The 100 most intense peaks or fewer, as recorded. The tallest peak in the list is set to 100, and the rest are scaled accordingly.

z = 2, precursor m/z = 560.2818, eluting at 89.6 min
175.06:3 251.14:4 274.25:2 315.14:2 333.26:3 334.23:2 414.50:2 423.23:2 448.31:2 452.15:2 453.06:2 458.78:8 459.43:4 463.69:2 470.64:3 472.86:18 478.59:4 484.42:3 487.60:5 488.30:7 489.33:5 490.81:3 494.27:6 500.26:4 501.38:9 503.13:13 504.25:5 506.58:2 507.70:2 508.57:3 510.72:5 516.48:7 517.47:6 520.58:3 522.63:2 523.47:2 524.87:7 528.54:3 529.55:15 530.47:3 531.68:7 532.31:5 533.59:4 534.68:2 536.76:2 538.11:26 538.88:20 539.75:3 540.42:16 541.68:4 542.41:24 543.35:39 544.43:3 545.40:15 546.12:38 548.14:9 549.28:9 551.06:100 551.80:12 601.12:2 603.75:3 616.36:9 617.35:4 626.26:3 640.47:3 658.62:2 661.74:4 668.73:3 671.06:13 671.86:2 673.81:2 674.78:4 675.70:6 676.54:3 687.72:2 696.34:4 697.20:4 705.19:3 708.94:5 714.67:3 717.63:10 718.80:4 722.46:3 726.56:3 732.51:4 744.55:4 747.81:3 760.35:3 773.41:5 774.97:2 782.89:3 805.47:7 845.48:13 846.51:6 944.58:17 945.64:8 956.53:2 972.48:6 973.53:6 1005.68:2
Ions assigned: 175.06 (y1+), 274.25 (y2+), 315.14 (b2-NH3+), 551.06 (parent-H2O++)
Peptide call: [Carbamyl]-C[Carbamidomethyl]QVASEKVR
Posterior probability: 0.70
Not ruled out: C[Carbamidomethyl]QVASEK[Carbamyl]VR [0.05]

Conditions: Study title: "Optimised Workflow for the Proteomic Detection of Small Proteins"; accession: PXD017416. The sample was sourced from Bacillus subtilis subsp. subtilis str. 168. Digestion: trypsin. Fragmentation = CID. Fragments were measured at unit resolution, so match them within 0.5 m/z.